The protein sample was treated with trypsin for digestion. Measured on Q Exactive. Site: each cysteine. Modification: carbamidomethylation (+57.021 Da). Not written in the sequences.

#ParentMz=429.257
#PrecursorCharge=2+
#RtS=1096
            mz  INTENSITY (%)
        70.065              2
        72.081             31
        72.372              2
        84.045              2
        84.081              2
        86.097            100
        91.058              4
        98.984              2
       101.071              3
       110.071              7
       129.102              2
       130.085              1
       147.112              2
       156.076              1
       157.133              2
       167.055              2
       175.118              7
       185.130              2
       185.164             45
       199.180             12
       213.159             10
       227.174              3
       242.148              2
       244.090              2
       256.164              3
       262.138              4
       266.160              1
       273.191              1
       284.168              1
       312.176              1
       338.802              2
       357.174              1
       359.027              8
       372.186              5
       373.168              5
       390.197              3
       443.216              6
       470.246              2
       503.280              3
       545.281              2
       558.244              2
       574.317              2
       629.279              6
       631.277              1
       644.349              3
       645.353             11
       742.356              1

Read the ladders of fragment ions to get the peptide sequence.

Precursor: m/z 429.257; charge: 2+; neutral mass: 856.499 Da.

y series | from C-terminus | start H2O + H+ (19.018):
y1 147.112: +128.094 = K
y2 262.138: +115.026 = D
y3 390.197: +128.059 = Q
y4 503.280: +113.083 = L/I
y5 574.317: +71.037 = A
y6 645.353: +71.036 = A
From the end of the y ladder to the whole peptide (MH+): 212.15 = a gap consistent with L/I + V

These singly charged ions give only part of the sequence: [212.15]AALQDK. Read L as L or I.

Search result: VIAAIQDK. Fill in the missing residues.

212.15: VI, 212.152 by calculation
The peptide's calculated mass is 856.502 Da.

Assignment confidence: 99%
What each peak is:
y1	147.112
y2	262.138
y3	390.197
y4	503.280
y5	574.317
y6	645.353
b2	213.159
y1-H2O	129.102
y1-NH3	130.085
y3-H2O	372.186
y3-NH3	373.168
a2	185.164
IA-CO internal	157.133
IA internal	185.130
IQ internal	242.148
QD internal	244.090
IAA internal	256.164
IQD internal	357.174
Imm-V	72.081
Imm-Q-NH3	84.045
Imm-K-NH3	84.081
Imm-L/I	86.097
Imm-Q	101.071